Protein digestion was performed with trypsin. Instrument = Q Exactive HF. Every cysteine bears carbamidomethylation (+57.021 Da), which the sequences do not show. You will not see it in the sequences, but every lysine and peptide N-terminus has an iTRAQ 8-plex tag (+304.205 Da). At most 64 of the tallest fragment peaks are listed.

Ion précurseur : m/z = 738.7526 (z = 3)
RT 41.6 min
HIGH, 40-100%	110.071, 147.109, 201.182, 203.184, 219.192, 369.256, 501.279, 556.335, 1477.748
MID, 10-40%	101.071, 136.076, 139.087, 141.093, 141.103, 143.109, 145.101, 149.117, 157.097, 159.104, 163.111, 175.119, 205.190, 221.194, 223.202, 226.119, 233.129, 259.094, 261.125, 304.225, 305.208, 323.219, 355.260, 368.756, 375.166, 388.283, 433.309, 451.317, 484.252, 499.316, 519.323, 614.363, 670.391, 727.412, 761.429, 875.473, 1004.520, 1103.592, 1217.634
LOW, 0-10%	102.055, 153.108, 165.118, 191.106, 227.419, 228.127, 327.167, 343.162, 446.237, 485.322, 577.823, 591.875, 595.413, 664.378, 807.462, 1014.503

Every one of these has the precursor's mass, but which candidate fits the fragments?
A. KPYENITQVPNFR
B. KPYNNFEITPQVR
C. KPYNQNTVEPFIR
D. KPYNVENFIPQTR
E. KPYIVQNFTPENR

D, KPYNVENFIPQTR.

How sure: 0.99
Fragment matches:
101.071 imm(Q)
102.055 imm(E)
136.076 imm(Y)
175.119 y1
327.167 internal-PQT
343.162 internal-NVE
369.256 b1^2
375.166 internal-PYN
484.252 y4-NH3
499.316 b3^2
501.279 y4
556.335 b4^2
614.363 y5
670.391 b6^2
727.412 b7^2
761.429 y6
875.473 y7
1004.520 y8
1103.592 y9
1217.634 y10
1477.748 y12